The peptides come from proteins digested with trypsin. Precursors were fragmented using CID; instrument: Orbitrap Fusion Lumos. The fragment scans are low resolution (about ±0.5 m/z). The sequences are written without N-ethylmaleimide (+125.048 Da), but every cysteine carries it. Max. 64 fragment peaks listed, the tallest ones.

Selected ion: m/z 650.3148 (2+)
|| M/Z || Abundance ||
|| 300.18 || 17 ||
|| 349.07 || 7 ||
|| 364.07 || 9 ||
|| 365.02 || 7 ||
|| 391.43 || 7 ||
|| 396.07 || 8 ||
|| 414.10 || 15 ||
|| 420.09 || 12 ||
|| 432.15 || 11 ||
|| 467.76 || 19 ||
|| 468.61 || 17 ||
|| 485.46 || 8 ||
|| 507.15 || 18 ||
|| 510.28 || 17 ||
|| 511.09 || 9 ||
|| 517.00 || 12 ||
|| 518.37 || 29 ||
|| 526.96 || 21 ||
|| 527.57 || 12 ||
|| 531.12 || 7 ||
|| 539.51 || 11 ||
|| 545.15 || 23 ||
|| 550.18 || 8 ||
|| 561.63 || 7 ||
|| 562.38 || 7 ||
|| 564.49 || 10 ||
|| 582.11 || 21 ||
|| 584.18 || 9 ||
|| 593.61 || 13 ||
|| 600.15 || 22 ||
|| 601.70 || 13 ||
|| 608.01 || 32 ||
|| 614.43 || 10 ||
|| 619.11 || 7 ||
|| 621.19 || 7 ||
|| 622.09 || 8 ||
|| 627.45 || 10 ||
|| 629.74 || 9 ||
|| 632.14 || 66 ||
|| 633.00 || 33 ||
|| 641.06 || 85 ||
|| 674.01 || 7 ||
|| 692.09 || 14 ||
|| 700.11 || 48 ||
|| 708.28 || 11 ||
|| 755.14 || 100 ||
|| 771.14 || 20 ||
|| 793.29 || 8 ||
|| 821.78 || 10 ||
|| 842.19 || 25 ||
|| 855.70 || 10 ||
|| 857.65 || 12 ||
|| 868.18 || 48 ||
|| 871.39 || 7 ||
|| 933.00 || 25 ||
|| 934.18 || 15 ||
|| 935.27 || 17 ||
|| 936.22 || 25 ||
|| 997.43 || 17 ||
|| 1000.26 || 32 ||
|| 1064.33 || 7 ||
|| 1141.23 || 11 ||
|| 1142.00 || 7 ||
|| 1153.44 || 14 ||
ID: SAGSEIFTSAMAK
Confidence in the match: 0.99
Share of listed intensity explained: 39%; Cleavages seen: 9 of 12; Neutral mass: 1298.615 Da
Assignments: y3 (349.07), b5-H2O (414.10), y4 (420.09), b5 (432.15), y5 (507.15), b6-H2O (526.96), b6 (545.15), y6 (608.01), p-H2O^2 (641.06), b7-H2O (674.01), b7 (692.09), y7 (755.14), b8 (793.29), y8 (868.18), y9 (997.43), b11-H2O (1064.33), y11 (1141.23), b12 (1153.44)